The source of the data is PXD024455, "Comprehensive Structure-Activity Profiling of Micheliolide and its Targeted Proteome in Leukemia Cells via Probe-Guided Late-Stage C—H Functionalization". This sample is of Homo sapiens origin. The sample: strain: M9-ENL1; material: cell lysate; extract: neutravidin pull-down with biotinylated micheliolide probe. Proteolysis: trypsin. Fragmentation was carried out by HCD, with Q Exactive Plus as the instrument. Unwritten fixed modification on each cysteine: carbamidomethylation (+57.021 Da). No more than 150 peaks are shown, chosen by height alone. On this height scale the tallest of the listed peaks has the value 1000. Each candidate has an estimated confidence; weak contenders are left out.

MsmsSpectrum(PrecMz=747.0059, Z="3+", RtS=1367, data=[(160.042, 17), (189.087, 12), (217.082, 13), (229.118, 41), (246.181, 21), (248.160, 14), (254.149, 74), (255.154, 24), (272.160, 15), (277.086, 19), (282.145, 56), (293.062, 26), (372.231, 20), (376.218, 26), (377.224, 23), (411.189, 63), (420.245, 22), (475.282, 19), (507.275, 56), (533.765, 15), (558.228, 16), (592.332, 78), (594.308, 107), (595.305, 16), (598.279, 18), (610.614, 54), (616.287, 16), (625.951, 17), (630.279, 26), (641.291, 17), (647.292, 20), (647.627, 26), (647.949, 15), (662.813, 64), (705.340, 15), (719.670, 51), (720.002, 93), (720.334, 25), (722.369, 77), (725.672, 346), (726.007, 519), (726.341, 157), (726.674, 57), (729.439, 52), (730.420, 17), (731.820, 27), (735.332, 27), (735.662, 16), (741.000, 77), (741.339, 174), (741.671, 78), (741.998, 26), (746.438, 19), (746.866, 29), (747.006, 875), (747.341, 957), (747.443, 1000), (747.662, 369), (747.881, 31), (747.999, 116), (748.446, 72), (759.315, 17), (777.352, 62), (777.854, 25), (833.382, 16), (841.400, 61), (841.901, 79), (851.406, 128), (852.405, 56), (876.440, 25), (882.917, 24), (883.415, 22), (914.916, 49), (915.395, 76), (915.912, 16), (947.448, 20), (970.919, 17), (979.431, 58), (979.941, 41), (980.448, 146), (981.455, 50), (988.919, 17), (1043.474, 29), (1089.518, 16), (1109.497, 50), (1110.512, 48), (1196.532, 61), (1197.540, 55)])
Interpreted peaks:
- y2+, 246.181
- y4+, 420.245
- y5+, 507.275
- y6+, 594.308
- y7+, 722.369
- y8+, 851.406
- y9+, 980.448
- y10+, 1109.497
- y11+, 1196.532
- y12++, 662.813
- y14++, 777.352
- y15++, 841.400
- y16++, 914.916
- y17++, 979.431
- b3+, 282.145
- b4+, 411.189
- b5+, 558.228
- b8+, 915.395
- b9+, 1043.474
- b11++, 630.279
- b13++, 759.315
- y7-NH3+, 705.340
- y16-CH4SO++, 882.917
- y17-NH3++, 970.919
- b18-NH3++, 988.919
- a3+, 254.149
- precursor-CH4SO+++, 725.672
- precursor-H2O+++, 741.000
- precursor-NH3+++, 741.339
- precursor+++, 747.006
- int SE-CO, 189.087
- int SE, 217.082
- int VE, 229.118
- int EM[Oxidation], 277.086
- a3+ 13C, 255.154
- precursor-CH4SO+++ 13C, 726.007
- precursor-CH4SO+++ 13C2, 726.341
- precursor-CH4SO+++ 13C3, 726.674
- precursor-NH3+++ 13C, 741.671
- precursor+++ 13C, 747.341
- y14++ 13C, 777.854
- y15++ 13C, 841.901
- y8+ 13C, 852.405
- y16-CH4SO++ 13C, 883.415
- y17++ 13C, 979.941
- y9+ 13C, 981.455
- y11+ 13C, 1197.540
Proposed sequence: [Gln->pyro-Glu]-QAVEM[Oxidation]KNDKSEEEQSSSSVK
Conf.: high, 99%
PTMs: cyclisation to pyroglutamate on the N-terminus and oxidation on M5 | Share of listed intensity explained: 66% | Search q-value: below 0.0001 | Residues whose order the peaks leave open: Q1-V3, N7-D8, V19-K20